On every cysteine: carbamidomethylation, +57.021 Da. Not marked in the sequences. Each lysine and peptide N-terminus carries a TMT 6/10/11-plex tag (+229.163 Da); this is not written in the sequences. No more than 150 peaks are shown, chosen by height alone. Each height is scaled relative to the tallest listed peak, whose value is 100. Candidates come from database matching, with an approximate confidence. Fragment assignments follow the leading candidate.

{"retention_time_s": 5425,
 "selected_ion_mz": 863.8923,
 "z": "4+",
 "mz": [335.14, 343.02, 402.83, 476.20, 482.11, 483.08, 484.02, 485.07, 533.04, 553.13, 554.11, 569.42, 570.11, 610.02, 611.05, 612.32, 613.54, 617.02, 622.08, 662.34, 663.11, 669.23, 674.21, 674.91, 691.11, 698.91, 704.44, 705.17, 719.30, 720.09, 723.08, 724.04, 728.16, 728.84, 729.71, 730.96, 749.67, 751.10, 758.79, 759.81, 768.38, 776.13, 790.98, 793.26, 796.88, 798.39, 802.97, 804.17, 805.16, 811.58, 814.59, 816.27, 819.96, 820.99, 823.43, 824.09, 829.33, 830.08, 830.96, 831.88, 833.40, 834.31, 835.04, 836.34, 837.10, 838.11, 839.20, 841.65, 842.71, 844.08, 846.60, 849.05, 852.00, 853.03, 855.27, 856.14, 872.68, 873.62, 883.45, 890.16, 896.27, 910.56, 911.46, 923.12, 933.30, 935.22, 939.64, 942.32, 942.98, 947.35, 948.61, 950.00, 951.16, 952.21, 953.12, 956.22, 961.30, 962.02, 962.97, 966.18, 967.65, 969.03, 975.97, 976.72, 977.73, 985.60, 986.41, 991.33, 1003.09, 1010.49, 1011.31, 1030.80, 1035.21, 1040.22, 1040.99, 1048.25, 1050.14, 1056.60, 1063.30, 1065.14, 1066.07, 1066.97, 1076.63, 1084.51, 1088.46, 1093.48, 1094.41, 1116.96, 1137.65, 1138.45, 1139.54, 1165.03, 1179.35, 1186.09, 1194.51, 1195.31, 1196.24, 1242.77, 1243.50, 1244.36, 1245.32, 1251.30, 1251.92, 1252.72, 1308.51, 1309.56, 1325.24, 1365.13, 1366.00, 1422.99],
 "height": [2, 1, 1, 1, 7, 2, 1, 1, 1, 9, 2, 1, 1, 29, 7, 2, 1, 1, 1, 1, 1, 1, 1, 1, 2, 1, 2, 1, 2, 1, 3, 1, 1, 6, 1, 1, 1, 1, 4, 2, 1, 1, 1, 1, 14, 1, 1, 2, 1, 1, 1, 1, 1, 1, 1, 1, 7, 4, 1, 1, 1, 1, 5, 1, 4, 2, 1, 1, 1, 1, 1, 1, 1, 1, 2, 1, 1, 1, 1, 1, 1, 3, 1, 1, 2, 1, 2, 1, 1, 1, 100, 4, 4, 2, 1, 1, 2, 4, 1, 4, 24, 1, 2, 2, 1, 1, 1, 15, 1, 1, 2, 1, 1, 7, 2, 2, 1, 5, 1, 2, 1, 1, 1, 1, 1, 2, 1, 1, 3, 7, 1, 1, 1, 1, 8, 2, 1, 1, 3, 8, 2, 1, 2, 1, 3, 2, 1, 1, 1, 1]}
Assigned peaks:
- 482.11: y3
- 553.13: y4
- 610.02: y5
- 723.08: y6
- 837.10: y7
- 966.18: y8
- 804.17: b5
- 951.16: b6
- 855.27: b12 2+
- 1194.51: b18 2+
- 1308.51: b20 2+
- 967.65: b15-NH3 2+ or b15-H2O 2+
- 483.08: y3 isotope
- 554.11: y4 isotope
- 611.05: y5 isotope
- 724.04: y6 isotope
- 805.16: b5 isotope
- 838.11: y7 isotope
- 952.21: b6 isotope
Best match: SVCDLFPSYCHNGGQCYLVENIGAFCR, probability 99%
Modifications: only the fixed ones
Elemental formula: C146[13C]4H223N40[15N]O45S4
Theoretical neutral mass: 3451.5409 Da
Error: -0.2 ppm
Protein: Chondroitin sulfate proteoglycan 5 (Cspg5, Q71M36)
Organism: Mus musculus
Precursor neutral mass: 3451.540 Da

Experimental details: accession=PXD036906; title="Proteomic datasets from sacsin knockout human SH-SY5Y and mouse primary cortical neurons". The sample was sourced from Mus musculus. For digestion, trypsin was used. The technique used to fragment the peptides was CID. MS2 resolution: low (0.5 m/z tolerance).